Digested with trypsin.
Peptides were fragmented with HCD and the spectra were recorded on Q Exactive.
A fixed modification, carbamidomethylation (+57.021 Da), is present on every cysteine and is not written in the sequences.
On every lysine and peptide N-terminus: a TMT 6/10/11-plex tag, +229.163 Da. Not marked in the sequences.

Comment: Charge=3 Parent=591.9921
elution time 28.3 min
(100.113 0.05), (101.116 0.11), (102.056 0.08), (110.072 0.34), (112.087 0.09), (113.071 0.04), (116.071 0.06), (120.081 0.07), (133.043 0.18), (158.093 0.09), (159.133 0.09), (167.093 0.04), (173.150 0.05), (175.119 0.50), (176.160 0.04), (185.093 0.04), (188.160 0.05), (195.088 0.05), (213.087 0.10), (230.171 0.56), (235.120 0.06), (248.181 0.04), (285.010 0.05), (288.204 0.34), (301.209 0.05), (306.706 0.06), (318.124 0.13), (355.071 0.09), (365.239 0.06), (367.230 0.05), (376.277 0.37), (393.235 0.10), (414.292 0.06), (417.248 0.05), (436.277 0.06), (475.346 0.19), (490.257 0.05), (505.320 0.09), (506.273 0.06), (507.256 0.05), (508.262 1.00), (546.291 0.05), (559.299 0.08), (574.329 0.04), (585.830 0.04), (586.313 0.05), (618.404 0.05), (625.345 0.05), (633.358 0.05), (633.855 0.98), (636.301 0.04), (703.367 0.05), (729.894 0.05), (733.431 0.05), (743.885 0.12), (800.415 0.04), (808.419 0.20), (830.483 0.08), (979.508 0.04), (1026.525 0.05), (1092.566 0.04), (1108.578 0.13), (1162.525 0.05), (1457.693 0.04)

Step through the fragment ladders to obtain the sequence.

For the precursor at m/z 591.9921 in charge state 3+, the neutral mass is 1772.954 Da.

Start at 19.018 (water plus a proton) and follow the y series from the C-terminus:
y1 175.119: +156.101 = R
y2 288.204: +113.085 = L/I
y3 417.248: +129.044 = E
y4 546.291: +129.043 = E
Subtract the last y ion from the whole peptide (MH+): 1227.67 = a gap, not read here

The b-ion series, read from the N-terminus, with a start of 1.007 (one proton):
b1 393.235: +392.228 = Y with the terminal +229.16
b2 508.262: +115.027 = D

Between the cleavages of b 508.262 and y 546.291, by the precursor mass: 720.42 = a gap, not read here

Partial sequence: YD<720.42>EELR. Mass does not tell L from I, so L stands for either.

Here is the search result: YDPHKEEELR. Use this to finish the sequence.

- PHK(tmt)E: calculated 720.412, observed 720.42
Calculated mass 1772.946 Da; observed 1772.954 Da.

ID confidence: 99%
Fragment annotation: 102.06 = Imm-E, 110.07 = Imm-H, 112.09 = Imm-R-NH3, 158.09 = y(1)-NH3, 175.12 = y(1), 185.09 = internal DP-CO, 213.09 = internal DP, 230.17 = cleaved tag, 235.12 = internal PH, 288.20 = y(2), 365.24 = a(1), 393.24 = b(1), 417.25 = y(3), 508.26 = b(2), 546.29 = y(4), 586.31 = precursor-NH3+++, 625.35 = y(8)-NH3++, 633.86 = y(8)++, 743.89 = b(8)++, 979.51 = internal PHKEEE